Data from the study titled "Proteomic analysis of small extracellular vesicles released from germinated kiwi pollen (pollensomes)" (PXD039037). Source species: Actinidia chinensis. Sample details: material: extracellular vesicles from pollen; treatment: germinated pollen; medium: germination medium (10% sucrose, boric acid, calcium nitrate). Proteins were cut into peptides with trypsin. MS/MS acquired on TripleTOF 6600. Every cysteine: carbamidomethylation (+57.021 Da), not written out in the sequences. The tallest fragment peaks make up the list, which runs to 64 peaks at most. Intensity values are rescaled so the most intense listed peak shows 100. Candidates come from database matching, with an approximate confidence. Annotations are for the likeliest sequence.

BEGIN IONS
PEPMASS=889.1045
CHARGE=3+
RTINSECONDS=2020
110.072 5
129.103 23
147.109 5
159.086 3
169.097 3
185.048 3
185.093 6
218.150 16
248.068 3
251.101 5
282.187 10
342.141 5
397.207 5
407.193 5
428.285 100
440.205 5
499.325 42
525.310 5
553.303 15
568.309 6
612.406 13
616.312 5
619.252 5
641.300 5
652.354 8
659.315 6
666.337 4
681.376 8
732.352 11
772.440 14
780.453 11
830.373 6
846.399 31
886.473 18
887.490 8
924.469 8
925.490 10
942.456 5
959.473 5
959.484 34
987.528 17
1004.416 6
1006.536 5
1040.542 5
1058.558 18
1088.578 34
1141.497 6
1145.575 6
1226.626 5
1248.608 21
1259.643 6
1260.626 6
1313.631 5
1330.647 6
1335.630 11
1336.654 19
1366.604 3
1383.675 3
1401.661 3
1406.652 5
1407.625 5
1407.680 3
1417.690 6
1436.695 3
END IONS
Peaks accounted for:
428.29 → y4
499.33 → y5
959.48 → b8
1088.58 → y10
846.40 → b7
129.10 → y1-H2O
1248.61 → y11
886.47 → y8
1058.56 → b9
987.53 → y9
218.15 → y2
772.44 → y7
612.41 → y6
1335.63 → y12
732.35 → b6
1330.65 → b12
1259.64 → b11
1417.69 → b13
659.32 → y12-H2O 2+
1145.58 → b10
1040.54 → b9-H2O
251.10 → a2
407.19 → b3
942.46 → b8-NH3
1313.63 → b12-NH3
1406.65 → y13
169.10 → internal AP
248.07 → internal SC
Top hit: DYKPDLNIVSNASCTTNCLAPLAK (99%)
Modifications: only the fixed ones | Chemical formula: C113H185N31O39S2 | Explained intensity: 68% | Cleavages seen: 17 of 23 | From protein: Glyceraldehyde-3-phosphate dehydrogenase (CEY00_Acc22057, A0A2R6PSE5) | Protein positions: 141-164 | Measured neutral mass: 2664.292 Da | Residues the ladder does not order: D1-K3, P4-L6, P21-L22, A23-K24